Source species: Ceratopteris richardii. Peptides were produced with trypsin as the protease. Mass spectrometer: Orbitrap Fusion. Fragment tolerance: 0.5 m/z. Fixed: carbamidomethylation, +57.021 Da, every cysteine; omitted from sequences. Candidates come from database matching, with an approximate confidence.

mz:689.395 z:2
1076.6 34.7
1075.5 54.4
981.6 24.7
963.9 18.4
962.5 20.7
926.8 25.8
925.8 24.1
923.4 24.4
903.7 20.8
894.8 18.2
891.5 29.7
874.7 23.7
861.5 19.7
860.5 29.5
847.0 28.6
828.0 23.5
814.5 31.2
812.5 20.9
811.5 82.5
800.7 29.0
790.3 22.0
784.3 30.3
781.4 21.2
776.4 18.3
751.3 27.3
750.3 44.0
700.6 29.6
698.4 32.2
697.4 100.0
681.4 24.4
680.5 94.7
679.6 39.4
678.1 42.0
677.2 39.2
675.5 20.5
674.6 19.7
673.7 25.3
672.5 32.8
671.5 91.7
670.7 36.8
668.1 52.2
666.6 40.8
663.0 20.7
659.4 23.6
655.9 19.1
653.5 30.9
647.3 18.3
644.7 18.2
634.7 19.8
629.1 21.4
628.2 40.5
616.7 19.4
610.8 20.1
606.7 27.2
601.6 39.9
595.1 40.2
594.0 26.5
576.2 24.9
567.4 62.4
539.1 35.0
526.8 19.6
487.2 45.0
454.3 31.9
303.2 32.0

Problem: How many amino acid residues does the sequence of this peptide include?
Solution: 13 residues in total.

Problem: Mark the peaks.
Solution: 303.2 = y_2, 487.2 = y_4, 697.4 = y_6, 811.5 = y_7, 981.6 = y_9, 454.3 = b_5, 567.4 = b_6, 891.5 = b_9, 962.5 = b_10, 1075.5 = b_11, 680.5 = parent-H2O^2+, 698.4 = y_6 isotope, 812.5 = y_7 isotope, 1076.6 = b_11 isotope

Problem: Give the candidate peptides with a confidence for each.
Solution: [Gln->pyro-Glu]-QTLAGLNPIAIQR
Confidence: secure, 99%
Next best: nothing close

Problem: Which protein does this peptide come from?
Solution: Lipoxygenase (KP509_04G085300, A0A8T2V210), residues 472 to 484.

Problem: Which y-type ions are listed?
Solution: y2, y4, y6, y7 and y9.